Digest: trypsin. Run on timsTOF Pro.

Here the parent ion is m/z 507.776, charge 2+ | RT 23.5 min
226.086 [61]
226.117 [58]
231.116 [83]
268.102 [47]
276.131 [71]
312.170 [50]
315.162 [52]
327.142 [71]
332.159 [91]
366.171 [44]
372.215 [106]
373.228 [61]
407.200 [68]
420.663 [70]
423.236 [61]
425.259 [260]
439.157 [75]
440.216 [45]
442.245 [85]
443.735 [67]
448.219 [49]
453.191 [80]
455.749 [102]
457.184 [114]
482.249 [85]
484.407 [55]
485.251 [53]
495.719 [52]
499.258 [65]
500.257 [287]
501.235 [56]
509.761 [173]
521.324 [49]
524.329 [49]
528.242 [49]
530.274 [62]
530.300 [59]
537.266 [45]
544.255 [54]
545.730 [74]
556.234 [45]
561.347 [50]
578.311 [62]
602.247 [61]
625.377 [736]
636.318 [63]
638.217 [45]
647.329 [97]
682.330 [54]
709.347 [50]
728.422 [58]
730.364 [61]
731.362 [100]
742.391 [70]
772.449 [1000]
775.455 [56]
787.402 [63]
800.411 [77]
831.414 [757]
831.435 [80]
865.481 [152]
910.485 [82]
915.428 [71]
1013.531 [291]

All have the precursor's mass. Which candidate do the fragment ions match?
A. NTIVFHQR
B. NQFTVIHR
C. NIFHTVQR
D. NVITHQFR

NQFTVIHR, candidate B.

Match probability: 99%
Assignments: y3 425.259, y4 524.329, y5 625.377, y6 772.449, y7-NH3^2 442.245, b2-NH3 226.086, p-NH3^2 499.258